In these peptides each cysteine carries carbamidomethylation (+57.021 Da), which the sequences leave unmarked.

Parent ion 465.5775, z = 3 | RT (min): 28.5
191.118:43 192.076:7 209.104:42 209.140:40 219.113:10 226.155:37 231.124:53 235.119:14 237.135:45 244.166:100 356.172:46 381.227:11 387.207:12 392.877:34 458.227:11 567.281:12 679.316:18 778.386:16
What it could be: {"FAHVTNTDKHPK": "90%"}
Mods: none
Molecular formula: C62H95N19O18
Share of listed intensity explained: 79%
Bonds covered: 4 of 11
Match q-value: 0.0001
Protein match: TRAP transporter solute receptor, DctP family (SPO2628, Q5LQ68)
Protein positions: 33-44
Species: Ruegeria pomeroyi
Order not shown by the fragments: F1-A2, V4-K9, P11-K12
Ion assignments: 191.12 y3++, 209.10 int AH, 209.14 int HV-CO, 219.11 b2, 226.16 y2-H2O, 235.12 int HP, 237.14 int HV, 244.17 y2, 356.17 b3, 381.23 y3, 392.88 y10+++, 567.28 b10-H2O++

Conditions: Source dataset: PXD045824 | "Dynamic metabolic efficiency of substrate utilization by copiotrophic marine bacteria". The study covers Alteromonas macleodii and Ruegeria pomeroyi DSS-3. Experimental condition: strain: DSS-3; material: cells; medium: acetate. Proteolytic enzyme: trypsin. Measured on Orbitrap Fusion.